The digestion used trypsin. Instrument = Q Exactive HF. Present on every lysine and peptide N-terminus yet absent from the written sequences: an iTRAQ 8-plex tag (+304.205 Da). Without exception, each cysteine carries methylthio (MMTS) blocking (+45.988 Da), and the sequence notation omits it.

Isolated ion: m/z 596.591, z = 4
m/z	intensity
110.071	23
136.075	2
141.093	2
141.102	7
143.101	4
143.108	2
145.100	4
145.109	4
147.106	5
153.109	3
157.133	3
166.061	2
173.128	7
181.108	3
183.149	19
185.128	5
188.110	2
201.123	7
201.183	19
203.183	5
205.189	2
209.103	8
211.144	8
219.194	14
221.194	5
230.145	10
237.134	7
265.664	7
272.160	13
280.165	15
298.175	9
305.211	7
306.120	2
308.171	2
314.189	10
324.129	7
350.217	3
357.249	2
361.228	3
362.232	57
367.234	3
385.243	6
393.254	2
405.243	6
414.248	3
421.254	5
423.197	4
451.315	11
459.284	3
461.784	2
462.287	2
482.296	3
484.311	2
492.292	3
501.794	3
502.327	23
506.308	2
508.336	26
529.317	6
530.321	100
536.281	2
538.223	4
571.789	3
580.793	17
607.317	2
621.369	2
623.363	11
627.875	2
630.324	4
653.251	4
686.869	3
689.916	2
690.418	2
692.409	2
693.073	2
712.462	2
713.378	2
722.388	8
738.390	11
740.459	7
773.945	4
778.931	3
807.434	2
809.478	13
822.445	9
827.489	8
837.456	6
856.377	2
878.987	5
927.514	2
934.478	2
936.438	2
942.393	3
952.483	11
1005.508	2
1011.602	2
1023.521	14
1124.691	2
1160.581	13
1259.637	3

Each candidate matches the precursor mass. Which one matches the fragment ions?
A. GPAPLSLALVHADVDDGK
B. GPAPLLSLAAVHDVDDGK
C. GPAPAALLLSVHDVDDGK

Choice A, GPAPLSLALVHADVDDGK. In terms of matched b and y ions, the counts are 25 for A, 18 for B and 12 for C.

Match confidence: secure, 99%
Peaks accounted for: 110.071 imm H; 157.133 internal-LA-CO; 173.128 internal-LS-CO; 181.108 internal-HA-CO; 183.149 internal-PL-CO; 185.128 internal-LA; 201.123 internal-LS; 209.103 internal-HA; 211.144 internal-PL; 237.134 internal-VH; 272.160 internal-SLA; 280.165 internal-PLS-H2O; 298.175 internal-PLS; 305.211 whole tag; 308.171 internal-VHA; 324.129 internal-HAD; 350.217 internal-LVH; 362.232 b(1); 385.243 internal-LSLA; 421.254 internal-ALVH; 423.197 internal-VHAD; 451.315 y(1); 459.284 b(2); 482.296 internal-PLSLA; 502.327 a(3); 508.336 y(2); 530.321 b(3); 571.789 y(8)-H2O++; 580.793 y(8)++; 623.363 y(3); 630.324 y(9)++; 686.869 y(10)++; 712.462 a(5); 713.378 y(11)-H2O++; 722.388 y(11)++; 738.390 y(4); 740.459 b(5); 773.945 b(13)++; 778.931 y(12)++; 809.478 b(6)-H2O; 822.445 y(13)++; 827.489 b(6); 837.456 y(5); 878.987 y(14)++; 927.514 y(15)++; 934.478 y(6)-H2O; 952.483 y(6); 1005.508 y(7)-H2O; 1011.602 b(8); 1023.521 y(7); 1124.691 b(9); 1160.581 y(8); 1259.637 y(9)